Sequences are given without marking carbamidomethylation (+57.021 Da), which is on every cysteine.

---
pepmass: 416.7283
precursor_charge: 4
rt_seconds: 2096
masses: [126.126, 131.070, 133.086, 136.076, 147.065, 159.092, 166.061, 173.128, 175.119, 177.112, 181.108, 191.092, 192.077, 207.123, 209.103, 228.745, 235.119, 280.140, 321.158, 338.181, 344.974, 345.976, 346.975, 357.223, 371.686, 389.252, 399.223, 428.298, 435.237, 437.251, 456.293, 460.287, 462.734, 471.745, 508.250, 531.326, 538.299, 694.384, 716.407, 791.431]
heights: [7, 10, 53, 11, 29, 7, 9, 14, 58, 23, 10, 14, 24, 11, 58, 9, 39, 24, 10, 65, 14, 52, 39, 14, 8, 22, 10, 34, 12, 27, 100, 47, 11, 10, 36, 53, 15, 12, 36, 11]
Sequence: AHAIDPHISIATVYR
Reliability: confident, 99%
Runners-up: -
Elemental formula: C75H118N22O21
Cleavages seen: 9 of 14
Source protein: Ferric uptake regulation protein (fur, A0A0H3C2M1)
Peak identities: 136.076 (imm(Y)), 175.119 (y1), 181.108 (a2), 191.092 (b2-H2O), 209.103 (b2), 280.140 (b3), 321.158 (y2-NH3), 338.181 (y2), 371.686 (b7++), 435.237 (internal PHIS), 437.251 (y3), 462.734 (b9-H2O++), 471.745 (b9++), 508.250 (b5), 538.299 (y4)
Probable co-eluting peptide: RLSVPYAALTR/3 at m/z 416.25, with 357.223 (b3), 389.252 (y3), 456.293 (b4), 460.287 (y4), 531.326 (y5), 694.384 (y6), 716.407 (b6)

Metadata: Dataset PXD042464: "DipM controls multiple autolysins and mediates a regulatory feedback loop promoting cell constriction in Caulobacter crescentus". Source species: Caulobacter vibrioides. The study maps protein interaction partners of the cell-division regulator DipM and its autolysin targets in Caulobacter crescentus by crosslinking co-immunoprecipitation and mass spectrometry. These runs belong to the SdpA-FLAG bait experiment, in which the FLAG-tagged lytic transglycosylase SdpA is compared with an untagged SdpA control strain. Experimental condition: strain: NA1000 derivative; material: cells; extract: anti-FLAG co-immunoprecipitation after formaldehyde crosslinking. The protein sample was treated with trypsin for digestion. Setup: Q Exactive Plus, HCD.